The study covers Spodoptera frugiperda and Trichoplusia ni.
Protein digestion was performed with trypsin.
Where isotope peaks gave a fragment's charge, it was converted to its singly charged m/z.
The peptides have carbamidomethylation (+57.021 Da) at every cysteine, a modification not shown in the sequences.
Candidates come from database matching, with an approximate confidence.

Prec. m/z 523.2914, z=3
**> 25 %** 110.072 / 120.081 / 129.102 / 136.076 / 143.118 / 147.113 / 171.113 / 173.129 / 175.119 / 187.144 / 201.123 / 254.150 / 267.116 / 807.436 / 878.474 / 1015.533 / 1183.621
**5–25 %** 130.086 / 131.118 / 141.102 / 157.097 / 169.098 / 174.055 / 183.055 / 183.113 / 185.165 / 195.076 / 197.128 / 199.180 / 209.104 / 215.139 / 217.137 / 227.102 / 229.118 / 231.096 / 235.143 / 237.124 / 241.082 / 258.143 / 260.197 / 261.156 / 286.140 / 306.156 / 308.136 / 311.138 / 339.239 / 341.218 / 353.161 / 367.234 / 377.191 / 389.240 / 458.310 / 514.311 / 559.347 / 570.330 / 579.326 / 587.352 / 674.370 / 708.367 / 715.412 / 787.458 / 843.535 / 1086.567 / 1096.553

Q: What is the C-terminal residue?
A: R, that is, arginine.

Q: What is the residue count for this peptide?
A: Number of residues: 15.

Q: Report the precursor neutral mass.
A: With 1.00728 as the proton mass, (m/z − 1.00728) × 3 = 1566.852 Da.

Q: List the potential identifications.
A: AVTLPAHAVEAYGLR (prob. 0.99)

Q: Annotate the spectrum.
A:
175.119  y1+ +R
579.326  y5+
708.367  y6+ +E
807.436  y7+ +V
878.474  y8+ +A
1015.533  y9+ +H
1086.567  y10+ +A
1183.621  y11+ +P
171.113  b2+ +AV
254.150  b3-H2O+
367.234  b4-H2O+
143.118  a2+
141.102  internal PA-CO
169.098  internal PA
173.129  internal VT-CO
183.113  internal VT-H2O
187.144  internal TL-CO
197.128  internal TL-H2O
201.123  internal VT
209.104  internal AH
215.139  internal TL
229.118  internal VE
306.156  internal PAH
377.191  internal PAHA
110.072  imm H
136.076  imm Y

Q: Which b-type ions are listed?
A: b2.

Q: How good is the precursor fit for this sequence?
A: From the calculated m/z, 523.2912, an error of +0.3 ppm follows.